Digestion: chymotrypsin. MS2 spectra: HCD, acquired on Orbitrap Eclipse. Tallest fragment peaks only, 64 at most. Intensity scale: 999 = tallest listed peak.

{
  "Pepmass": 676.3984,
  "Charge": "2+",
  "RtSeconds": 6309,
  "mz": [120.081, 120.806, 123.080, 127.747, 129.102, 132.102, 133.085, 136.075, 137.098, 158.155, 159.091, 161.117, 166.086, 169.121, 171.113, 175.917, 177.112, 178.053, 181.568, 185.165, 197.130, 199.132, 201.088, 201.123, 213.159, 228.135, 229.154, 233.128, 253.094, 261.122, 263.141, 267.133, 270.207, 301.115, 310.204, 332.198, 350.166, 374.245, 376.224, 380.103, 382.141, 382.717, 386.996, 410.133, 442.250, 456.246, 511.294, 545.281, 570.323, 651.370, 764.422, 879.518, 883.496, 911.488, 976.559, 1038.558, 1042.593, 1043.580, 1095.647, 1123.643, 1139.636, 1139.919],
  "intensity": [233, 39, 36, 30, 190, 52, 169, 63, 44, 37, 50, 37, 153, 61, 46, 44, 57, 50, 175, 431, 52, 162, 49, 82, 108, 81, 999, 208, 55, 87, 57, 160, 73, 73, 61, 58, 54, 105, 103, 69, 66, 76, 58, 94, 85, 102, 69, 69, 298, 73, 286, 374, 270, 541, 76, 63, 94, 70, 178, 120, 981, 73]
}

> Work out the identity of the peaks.
y_1	132.102
y_2	229.154
y_3	376.224
y_7	879.518
y_8	1042.593
y_9	1139.636
b_2	213.159
b_5	570.323
b_8	976.559
b_9	1123.643
a_2	185.165
a_9	1095.647
int. VP	197.130
int. PY-CO	233.128
int. PY	261.122
int. PRIHF	651.370
int. PYPRIH	764.422
immonium F	120.081
immonium Y	136.075

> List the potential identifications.
LVPYPRIHFPL
Certainty: 0.99
Alternative assignments: nothing close

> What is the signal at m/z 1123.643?
What appears at m/z 1123.643 is b_9, namely the first 9 residues (LVPYPRIHF), charge 1+.

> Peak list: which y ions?
y1, y2, y3, y7, y8 and y9.

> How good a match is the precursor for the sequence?
Theoretical m/z 676.3979; mass error +0.8 ppm.